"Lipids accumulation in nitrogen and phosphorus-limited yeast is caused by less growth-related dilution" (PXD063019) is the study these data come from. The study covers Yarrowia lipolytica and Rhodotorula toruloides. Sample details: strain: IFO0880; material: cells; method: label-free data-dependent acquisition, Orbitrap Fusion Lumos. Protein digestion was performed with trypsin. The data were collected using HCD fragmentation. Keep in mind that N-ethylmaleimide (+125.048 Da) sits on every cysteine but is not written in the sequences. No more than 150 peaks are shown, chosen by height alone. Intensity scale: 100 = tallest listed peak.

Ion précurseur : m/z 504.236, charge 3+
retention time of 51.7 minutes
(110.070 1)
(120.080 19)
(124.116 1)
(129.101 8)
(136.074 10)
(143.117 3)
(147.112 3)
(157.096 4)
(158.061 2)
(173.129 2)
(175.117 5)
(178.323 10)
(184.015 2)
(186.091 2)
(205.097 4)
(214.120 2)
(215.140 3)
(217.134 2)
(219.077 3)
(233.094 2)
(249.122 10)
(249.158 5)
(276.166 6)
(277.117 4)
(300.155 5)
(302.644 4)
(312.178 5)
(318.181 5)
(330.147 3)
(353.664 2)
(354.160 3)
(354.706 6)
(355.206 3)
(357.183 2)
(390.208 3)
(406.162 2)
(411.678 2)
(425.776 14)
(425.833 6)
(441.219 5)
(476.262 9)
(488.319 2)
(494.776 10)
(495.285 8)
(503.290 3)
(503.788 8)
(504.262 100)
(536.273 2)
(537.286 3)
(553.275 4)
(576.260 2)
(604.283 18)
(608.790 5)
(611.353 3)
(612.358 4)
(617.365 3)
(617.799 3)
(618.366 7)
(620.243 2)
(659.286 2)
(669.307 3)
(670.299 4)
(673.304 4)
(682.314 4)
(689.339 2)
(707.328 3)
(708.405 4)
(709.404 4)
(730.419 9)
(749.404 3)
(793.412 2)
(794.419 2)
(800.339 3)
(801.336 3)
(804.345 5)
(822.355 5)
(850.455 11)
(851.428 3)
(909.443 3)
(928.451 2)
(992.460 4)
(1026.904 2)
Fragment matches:
175.117,y1
312.178,y2
441.219,y3
604.283,y4
302.644,y4(2+)
822.355,y5
411.678,y5(2+)
992.460,y7
553.275,y8(2+)
617.799,y9(2+)
682.314,y10(2+)
277.117,b2
406.162,b3
576.260,b5
689.339,b6
804.345,y5-18
608.790,y9-18(2+)
673.304,y10-18(2+)
249.122,a2
300.155,int ELG
110.070,imm(H)
120.080,imm(F)
136.074,imm(Y)
Potential peptides:
1. FEELGIW[Dioxidation]YEHR (prob. 0.90)
Mods: dioxidation on W7
Formula: C70H95N17O21
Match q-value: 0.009
Observed mass: 1509.686 Da
Residues the ladder does not order: none